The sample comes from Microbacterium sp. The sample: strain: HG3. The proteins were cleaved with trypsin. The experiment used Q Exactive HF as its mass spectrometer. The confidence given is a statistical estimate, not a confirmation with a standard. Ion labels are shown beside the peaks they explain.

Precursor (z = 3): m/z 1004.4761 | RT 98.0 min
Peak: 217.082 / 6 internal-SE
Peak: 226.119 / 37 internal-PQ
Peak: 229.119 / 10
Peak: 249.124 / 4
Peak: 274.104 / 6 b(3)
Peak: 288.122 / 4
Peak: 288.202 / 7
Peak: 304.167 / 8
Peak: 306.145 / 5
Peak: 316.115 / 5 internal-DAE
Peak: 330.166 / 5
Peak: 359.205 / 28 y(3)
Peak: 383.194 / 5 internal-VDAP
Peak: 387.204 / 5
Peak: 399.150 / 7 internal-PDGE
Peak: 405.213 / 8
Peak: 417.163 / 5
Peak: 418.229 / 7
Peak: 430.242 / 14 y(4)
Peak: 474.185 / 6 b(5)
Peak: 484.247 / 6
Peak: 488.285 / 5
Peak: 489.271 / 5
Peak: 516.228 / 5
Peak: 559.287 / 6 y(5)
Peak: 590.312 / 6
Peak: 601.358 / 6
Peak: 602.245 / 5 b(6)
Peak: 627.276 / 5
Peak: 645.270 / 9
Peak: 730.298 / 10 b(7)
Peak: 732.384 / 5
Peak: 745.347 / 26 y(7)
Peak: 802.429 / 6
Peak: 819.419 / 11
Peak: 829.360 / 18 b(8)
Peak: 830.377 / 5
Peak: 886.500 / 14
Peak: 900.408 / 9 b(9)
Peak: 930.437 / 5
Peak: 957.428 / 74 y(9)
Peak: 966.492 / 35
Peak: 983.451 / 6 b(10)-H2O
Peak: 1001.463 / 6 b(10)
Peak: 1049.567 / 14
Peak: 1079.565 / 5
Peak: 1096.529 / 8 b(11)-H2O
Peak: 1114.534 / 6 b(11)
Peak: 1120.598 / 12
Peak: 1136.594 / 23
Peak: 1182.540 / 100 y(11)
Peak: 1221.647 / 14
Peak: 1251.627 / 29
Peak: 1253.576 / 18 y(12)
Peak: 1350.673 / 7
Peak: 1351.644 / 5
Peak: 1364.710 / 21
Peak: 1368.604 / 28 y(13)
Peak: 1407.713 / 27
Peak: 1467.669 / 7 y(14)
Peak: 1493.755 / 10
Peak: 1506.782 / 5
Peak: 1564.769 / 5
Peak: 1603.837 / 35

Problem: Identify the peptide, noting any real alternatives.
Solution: ASDAEQQVATLTSELVDAPQPDGEEAPSR
Confidence: 99%
Probably co-isolated: VETDAELDGIFSAATAAAEK, charge 2, m/z 1004.99; its peaks: b(2) (229.119) | b(3) (330.166) | y(4) (418.229) | b(5) (516.228) | y(6) (590.312) | b(6) (645.270) | y(9) (819.419) | y(10) (966.492) | y(12) (1136.594) | y(13) (1251.627) | y(14) (1364.710) | y(15) (1493.755)